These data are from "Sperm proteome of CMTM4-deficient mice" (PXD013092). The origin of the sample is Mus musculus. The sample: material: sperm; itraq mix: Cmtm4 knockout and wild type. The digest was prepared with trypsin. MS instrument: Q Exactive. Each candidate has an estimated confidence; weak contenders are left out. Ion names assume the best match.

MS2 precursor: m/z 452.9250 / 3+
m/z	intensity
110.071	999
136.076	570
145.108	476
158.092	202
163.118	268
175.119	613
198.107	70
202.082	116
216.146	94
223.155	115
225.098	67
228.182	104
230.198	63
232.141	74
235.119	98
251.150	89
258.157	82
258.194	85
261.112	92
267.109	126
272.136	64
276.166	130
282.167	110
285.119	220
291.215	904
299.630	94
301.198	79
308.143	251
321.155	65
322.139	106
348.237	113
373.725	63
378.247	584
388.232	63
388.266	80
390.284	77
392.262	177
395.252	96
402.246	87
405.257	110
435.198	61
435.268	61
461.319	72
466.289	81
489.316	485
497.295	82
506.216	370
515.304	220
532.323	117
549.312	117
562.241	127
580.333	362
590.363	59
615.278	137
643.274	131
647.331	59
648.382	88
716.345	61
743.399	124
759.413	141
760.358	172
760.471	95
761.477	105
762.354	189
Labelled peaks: 291.22 (y1 +K[+144.1021]); 378.25 (y2 +S); 515.30 (y3 +H); 258.16 (y3^2); 282.17 (b1 +[+144.1021]-H); 395.25 (b2 +L); 466.29 (b3 +A); 580.33 (b4 +N); 743.40 (b5 +Y); 497.30 (y3-H2O); 110.07 (imm H); 136.08 (imm Y); 145.11 (whole tag)
Rank 1: [+144.1021]-HLANYVHSK[+144.1021] [secure, 99%]
PTMs: an iTRAQ 4-plex tag on the N-terminus and an iTRAQ 4-plex tag on K9
Theoretical neutral mass: 1355.7554 Da
Explained intensity: 41%
Source protein: Alpha-galactosidase A (Gla, P51569)
Protein positions: 119-127
Measured neutral mass: 1355.753 Da
Stretches of unproven order: none